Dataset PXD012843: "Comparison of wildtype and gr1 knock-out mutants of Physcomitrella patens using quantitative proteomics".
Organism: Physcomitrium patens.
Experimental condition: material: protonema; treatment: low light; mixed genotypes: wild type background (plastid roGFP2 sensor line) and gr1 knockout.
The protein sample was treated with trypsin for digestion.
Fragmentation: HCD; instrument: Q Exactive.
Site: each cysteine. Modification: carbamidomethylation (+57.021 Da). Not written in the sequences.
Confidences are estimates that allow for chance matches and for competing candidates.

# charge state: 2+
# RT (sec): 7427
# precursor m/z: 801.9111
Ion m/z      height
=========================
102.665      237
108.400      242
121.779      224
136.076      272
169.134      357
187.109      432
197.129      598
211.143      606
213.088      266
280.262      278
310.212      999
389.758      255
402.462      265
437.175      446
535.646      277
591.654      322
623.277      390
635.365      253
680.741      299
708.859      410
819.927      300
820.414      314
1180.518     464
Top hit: IPVISNVDAAPHSDPA, probability 0.90
Monoisotopic mass: 1601.8049 Da
Matched intensity: 44%
Backbone bonds with an ion: 5 of 15
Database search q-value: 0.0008
From protein: Malonyl-CoA:ACP transacylase (MAT) domain-containing protein (LOC112273646, A0A7I4FCZ7)
Residues: 348-363
Species: Physcomitrium patens
Neutral mass: 1601.808 Da
Order taken from the database: I1-P2, S5-A10, P11-D14, P15-A16
Fragment matches: y2 at 187.109, b2 at 211.143, b3 at 310.212, int. PHSD at 437.175, y6 at 623.277, b14^2+ at 708.859, y12 at 1180.518